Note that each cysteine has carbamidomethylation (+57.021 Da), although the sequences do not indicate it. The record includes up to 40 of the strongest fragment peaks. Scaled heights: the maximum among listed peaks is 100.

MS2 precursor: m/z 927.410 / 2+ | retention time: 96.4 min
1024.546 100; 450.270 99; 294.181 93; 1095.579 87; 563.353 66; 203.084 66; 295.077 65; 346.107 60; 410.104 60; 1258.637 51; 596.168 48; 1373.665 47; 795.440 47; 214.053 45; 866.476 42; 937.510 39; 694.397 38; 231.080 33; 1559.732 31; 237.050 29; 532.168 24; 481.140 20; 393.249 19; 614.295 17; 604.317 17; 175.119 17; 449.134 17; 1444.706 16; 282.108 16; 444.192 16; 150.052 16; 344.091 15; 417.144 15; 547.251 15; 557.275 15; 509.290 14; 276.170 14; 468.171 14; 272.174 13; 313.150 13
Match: M[+15.9949]M[+15.9949]DADYASAATMLGVFK
Assignment confidence: 99%
Formula: C79H124N18O27S3; Calculated monoisotopic mass: 1852.8045 Da; Share of listed intensity explained: 77%; Bonds covered: 14 of 16; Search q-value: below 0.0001; Precursor neutral mass: 1852.805 Da; Order not fixed by the main ion series: F16-K17
Marked peaks:
1024.546 100 "y10"; 450.270 99 "y4"; 294.181 93 "y2"; 1095.579 87 "y11"; 563.353 66 "y5"; 203.084 66 "none"; 295.077 65 "b2"; 346.107 60 "b3-CH4SO"; 410.104 60 "b3"; 1258.637 51 "y12"; 596.168 48 "b5"; 1373.665 47 "y13"; 795.440 47 "y7"; 214.053 45 "none"; 866.476 42 "y8"; 937.510 39 "y9"; 694.397 38 "y6"; 231.080 33 "b2-CH4SO"; 1559.732 31 "y15"; 237.050 29 "none"; 532.168 24 "b5-CH4SO"; 481.140 20 "b4"; 393.249 19 "y3"; 614.295 17 "none"; 604.317 17 "none"; 175.119 17 "none"; 449.134 17 "int M[+15.9949]DAD"; 1444.706 16 "y14"; 282.108 16 "none"; 444.192 16 "none"; 150.052 16 "none"; 344.091 15 "none"; 417.144 15 "b4-CH4SO"; 547.251 15 "none"; 557.275 15 "none"; 509.290 14 "none"; 276.170 14 "y2-H2O"; 468.171 14 "none"; 272.174 13 "none"; 313.150 13 "none"

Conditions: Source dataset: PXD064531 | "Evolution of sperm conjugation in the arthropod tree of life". The sample: organism: Cuerna striata; material: spermatostyles (pooled from several males); extract: SDS-PAGE gel slice, in-gel tryptic digest; fraction: gel slice 2. Proteolysis: trypsin. Data acquired on Orbitrap Fusion Lumos.